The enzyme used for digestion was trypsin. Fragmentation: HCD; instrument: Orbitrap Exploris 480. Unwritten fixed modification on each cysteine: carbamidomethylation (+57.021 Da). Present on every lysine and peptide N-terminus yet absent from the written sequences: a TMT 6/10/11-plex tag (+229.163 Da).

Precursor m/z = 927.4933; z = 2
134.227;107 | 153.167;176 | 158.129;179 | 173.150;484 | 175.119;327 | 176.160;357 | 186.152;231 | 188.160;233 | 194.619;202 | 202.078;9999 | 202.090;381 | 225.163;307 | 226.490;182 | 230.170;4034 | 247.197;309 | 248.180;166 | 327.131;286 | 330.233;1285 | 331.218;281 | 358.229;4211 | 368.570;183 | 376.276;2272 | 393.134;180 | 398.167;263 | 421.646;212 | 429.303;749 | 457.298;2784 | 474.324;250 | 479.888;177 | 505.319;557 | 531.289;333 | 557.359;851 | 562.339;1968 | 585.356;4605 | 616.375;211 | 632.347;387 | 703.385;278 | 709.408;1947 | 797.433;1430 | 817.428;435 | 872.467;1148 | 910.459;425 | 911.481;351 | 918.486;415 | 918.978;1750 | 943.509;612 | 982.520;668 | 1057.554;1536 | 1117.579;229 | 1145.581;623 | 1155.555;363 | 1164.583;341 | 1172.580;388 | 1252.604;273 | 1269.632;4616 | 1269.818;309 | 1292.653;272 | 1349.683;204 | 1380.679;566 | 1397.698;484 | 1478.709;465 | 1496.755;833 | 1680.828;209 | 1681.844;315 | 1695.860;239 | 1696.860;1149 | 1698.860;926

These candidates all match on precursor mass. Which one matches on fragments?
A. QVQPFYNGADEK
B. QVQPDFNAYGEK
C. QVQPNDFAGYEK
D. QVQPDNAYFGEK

Final answer: D, QVQPDNAYFGEK. Matches (b and y ions) = 11 for A, 15 for B, 13 for C and 21 for D.

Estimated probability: 99%
Marked peaks:
intact tag: 230.170
PDN internal: 327.131
a1: 330.233
b1: 358.229
y1: 376.276
PDNA internal: 398.167
a2: 429.303
b2: 457.298
y2: 505.319
a3: 557.359
y3: 562.339
b3: 585.356
y4: 709.408
b5: 797.433
y5: 872.467
b6: 911.481
prec-H2O 2+: 918.486
prec-NH3 2+: 918.978
y6: 943.509
b7: 982.520
y7: 1057.554
a8: 1117.579
b8: 1145.581
y8-NH3: 1155.555
y8: 1172.580
y9-NH3: 1252.604
y9: 1269.632
b9: 1292.653
b10: 1349.683
y10: 1397.698
b11: 1478.709
y11: 1496.755